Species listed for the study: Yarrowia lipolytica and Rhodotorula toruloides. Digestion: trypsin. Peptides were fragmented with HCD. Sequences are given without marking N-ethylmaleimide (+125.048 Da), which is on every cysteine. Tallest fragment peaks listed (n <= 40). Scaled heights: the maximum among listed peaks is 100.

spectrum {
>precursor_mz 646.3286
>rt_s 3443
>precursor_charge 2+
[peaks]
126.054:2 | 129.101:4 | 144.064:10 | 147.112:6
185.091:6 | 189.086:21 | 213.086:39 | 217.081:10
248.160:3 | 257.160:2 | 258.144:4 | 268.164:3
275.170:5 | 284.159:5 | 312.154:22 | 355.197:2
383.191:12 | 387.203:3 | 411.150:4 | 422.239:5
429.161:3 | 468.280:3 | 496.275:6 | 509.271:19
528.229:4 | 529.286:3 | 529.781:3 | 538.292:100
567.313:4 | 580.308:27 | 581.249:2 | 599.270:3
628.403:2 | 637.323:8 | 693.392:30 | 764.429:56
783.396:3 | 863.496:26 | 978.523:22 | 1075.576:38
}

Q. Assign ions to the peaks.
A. 129.101 y1-H2O; 147.112 y1; 185.091 internal-PD-CO; 189.086 a2; 213.086 internal-PD; 217.081 b2; 257.160 y2-H2O; 258.144 y2-NH3; 275.170 y2; 312.154 internal-PDV; 383.191 internal-PDVA; 411.150 b4-H2O; 422.239 y3; 429.161 b4; 496.275 internal-PDVAL; 509.271 y4; 528.229 b5; 529.286 y10-H2O++; 529.781 y10-NH3++; 538.292 y10++; 567.313 internal-PDVALA; 580.308 y5; 599.270 b6; 637.323 precursor-H2O++; 693.392 y6; 764.429 y7; 863.496 y8; 978.523 y9; 1075.576 y10

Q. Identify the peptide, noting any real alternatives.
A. DTPDVALASFQK
Assignment confidence: 0.99
Alternatives: none

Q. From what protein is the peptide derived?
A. COP9 signalosome complex subunit 2 (Rt10032_c05g2553, A0A511KF23, Rhodotorula toruloides), residues 50 to 61 (other genes whose proteins hold it: 2).

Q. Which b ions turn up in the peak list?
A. b2, b4, b5 and b6.